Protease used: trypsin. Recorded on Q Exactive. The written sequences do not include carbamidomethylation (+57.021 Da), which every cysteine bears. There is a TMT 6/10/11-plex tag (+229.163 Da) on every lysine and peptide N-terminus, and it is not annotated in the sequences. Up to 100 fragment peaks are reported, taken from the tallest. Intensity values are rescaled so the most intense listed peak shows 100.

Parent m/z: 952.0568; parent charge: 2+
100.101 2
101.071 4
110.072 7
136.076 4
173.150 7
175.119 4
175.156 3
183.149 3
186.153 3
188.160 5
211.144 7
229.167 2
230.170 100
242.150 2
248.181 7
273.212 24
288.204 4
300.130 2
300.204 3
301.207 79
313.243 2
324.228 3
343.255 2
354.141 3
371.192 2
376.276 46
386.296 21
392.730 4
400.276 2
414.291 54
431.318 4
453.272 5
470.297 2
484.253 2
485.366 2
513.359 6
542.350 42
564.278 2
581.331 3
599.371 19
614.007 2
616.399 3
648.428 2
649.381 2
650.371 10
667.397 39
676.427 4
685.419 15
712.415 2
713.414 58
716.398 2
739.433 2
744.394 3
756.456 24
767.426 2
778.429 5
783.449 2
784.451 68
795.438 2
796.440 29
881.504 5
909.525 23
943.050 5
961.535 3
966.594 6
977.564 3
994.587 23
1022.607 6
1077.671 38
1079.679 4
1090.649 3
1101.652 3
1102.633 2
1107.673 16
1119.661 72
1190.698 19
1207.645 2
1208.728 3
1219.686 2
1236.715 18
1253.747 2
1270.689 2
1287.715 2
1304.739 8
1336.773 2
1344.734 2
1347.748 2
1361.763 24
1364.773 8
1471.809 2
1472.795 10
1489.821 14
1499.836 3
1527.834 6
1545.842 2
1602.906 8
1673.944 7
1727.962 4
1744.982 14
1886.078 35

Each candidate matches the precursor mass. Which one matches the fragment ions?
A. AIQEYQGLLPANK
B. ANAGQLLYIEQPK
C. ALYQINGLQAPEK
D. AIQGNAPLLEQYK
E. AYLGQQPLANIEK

Option D. How many b and y ions match? 8 for A, 6 for B, 7 for C, 23 for D and 4 for E.

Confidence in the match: high, 99%
Peak identities: intact tag at 230.170, b1 at 301.207, y7 at 1119.661, b6 at 784.451, b5 at 713.414, b2 at 414.291, y1 at 376.276, b3 at 542.350, y3 at 667.397, y4 at 796.440, a6 at 756.456, a1 at 273.212, y10 at 1361.763, y5 at 909.525, b8 at 994.587, a2 at 386.296, b4 at 599.371, y8 at 1190.698, b10 at 1236.715, b9 at 1107.673, a5 at 685.419, y11 at 1489.821, y11-NH3 at 1472.795, y3-NH3 at 650.371, b11 at 1364.773, y12 at 1602.906, y9 at 1304.739, PL internal at 211.144, a8 at 966.594, b12 at 1527.834, y6 at 1022.607, parent-H2O^2 at 943.050, y4-H2O at 778.429, PLLE internal at 453.272, b7 at 881.504, immonium Y at 136.076, immonium Q at 101.071, a9 at 1079.679, b8-NH3 at 977.564, PLLEQ internal at 581.331, PL-CO internal at 183.149, y7-H2O at 1101.652, PLL internal at 324.228, PLLEQY internal at 744.394, a10 at 1208.728, a12 at 1499.836, b9-NH3 at 1090.649, IQ internal at 242.150, y11-H2O at 1471.809, b6-NH3 at 767.426, y10-NH3 at 1344.734, y9-NH3 at 1287.715, a11 at 1336.773, LEQ internal at 371.192, y7-NH3 at 1102.633, b10-NH3 at 1219.686, b11-NH3 at 1347.748, QGN internal at 300.130